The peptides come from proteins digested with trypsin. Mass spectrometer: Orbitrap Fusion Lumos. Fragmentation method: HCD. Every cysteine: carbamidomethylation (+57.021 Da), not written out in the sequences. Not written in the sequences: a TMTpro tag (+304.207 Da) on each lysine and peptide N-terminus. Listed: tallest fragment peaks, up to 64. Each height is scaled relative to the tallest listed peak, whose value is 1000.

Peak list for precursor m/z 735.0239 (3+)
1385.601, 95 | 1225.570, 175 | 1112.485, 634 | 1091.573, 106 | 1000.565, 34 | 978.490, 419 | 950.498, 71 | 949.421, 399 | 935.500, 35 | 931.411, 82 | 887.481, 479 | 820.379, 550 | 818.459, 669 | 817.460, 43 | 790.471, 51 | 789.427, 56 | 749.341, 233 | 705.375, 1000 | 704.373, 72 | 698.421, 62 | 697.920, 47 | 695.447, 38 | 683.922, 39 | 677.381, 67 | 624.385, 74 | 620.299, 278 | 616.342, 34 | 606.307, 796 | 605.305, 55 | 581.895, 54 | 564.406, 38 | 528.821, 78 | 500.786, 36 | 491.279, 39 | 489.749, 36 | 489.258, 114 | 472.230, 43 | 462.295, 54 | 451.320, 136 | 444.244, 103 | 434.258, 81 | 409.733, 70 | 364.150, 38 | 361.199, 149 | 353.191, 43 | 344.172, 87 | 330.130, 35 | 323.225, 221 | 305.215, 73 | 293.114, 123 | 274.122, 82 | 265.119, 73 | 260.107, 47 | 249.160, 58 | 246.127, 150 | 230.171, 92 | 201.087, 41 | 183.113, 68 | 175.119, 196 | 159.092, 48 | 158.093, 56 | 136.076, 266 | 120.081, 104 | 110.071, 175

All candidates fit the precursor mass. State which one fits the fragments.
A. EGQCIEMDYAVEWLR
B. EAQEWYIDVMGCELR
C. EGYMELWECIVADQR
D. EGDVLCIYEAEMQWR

Pick D, EGDVLCIYEAEMQWR. b and y ions matched in the spectrum: 3 for A, 2 for B, 3 for C and 17 for D.

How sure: 99%
Matched peaks: {"136.076": "immonium Y", "158.093": "y1-NH3", "159.092": "immonium W", "175.119": "y1", "201.087": "EA internal", "246.127": "LC-CO internal", "260.107": "MQ internal", "265.119": "YE-CO internal", "274.122": "LC internal", "293.114": "YE internal", "305.215": "tag ion", "330.130": "EAE internal", "344.172": "y2-NH3", "361.199": "y2", "364.150": "YEA internal", "434.258": "b1", "472.230": "y3-NH3", "489.258": "y3", "491.279": "b2", "606.307": "b3", "620.299": "y4", "677.381": "a4", "705.375": "b4", "749.341": "y5", "818.459": "b5", "820.379": "y6", "931.411": "y7-H2O", "949.421": "y7", "950.498": "a6", "978.490": "b6", "1091.573": "b7", "1112.485": "y8", "1225.570": "y9", "1385.601": "y10"}